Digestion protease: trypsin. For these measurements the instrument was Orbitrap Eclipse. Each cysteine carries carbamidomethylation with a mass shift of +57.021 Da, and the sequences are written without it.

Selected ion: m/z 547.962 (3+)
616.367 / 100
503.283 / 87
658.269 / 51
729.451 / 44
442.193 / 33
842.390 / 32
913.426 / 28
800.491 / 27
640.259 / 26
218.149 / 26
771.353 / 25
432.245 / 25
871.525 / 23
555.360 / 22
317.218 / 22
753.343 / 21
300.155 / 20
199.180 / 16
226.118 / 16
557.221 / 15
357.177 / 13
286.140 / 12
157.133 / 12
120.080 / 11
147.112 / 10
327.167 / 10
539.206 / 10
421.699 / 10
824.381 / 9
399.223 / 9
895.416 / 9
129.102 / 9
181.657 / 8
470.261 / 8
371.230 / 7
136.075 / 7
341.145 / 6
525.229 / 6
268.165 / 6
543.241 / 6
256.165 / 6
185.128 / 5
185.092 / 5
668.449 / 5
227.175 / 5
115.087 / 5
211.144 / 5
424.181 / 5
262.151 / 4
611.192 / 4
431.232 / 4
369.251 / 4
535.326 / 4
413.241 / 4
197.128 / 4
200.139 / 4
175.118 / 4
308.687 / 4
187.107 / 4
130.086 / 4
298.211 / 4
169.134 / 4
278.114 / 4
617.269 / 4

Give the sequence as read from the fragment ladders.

In neutral form, the 3+ precursor at m/z 547.962 has a mass of 1640.864 Da.

y ions read from the C-terminal end; the starting point is water plus a proton (19.018):
y1 147.112: +128.094 = K
y2 218.149: +71.037 = A
y3 317.218: +99.069 = V
y4 432.245: +115.027 = D
y5 503.283: +71.038 = A
y6 616.367: +113.084 = L/I
y7 729.451: +113.084 = L/I
y8 800.491: +71.040 = A
y9 871.525: +71.034 = A
End of the y ladder to MH+: 770.35 = an unassigned stretch

b series, reading in from the N-terminus, initial value a proton (1.007):
b? 341.145: +340.138 = an unassigned stretch
b? 442.193: +101.048 = T
b? 557.221: +115.028 = D
b? 658.269: +101.048 = T
b? 771.353: +113.084 = L/I
b? 842.390: +71.037 = A
b? 913.426: +71.036 = A

So far the sequence reads {340.138}TDTLAALLADVAK, with masses in place of the unread parts. Mass does not tell L from I, so L stands for either.

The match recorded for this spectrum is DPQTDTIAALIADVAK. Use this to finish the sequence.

340.138 = DPQ (calculated 340.138)
Whole peptide: calculated 1640.862 Da, measured 1640.864.

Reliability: very likely
Interpreted peaks: y1-H2O+ 129.102, y1-NH3+ 130.086, y1+ 147.112, int(IA-CO) 157.133, a2+ 185.092, int(IA) 185.128, int(LI-CO) 199.180, y2-H2O+ 200.139, y2+ 218.149, int(PQ) 226.118, int(LI) 227.175, int(IAA) 256.165, int(ADV) 286.140, int(ALI) 298.211, int(IAD) 300.155, y6++ 308.687, y3+ 317.218, int(PQT) 327.167, b3+ 341.145, int(ADVA) 357.177, int(IAAL) 369.251, int(IADV) 399.223, int(LIAD) 413.241, b4-H2O+ 424.181, y4+ 432.245, b4+ 442.193, y5+ 503.283, b5-H2O+ 539.206, int(PQTDT) 543.241, b5+ 557.221, y6+ 616.367, b6-H2O+ 640.259, b6+ 658.269, y7+ 729.451, b7-H2O+ 753.343, b7+ 771.353, y8+ 800.491, b8-H2O+ 824.381, b8+ 842.390, y9+ 871.525, b9-H2O+ 895.416, b9+ 913.426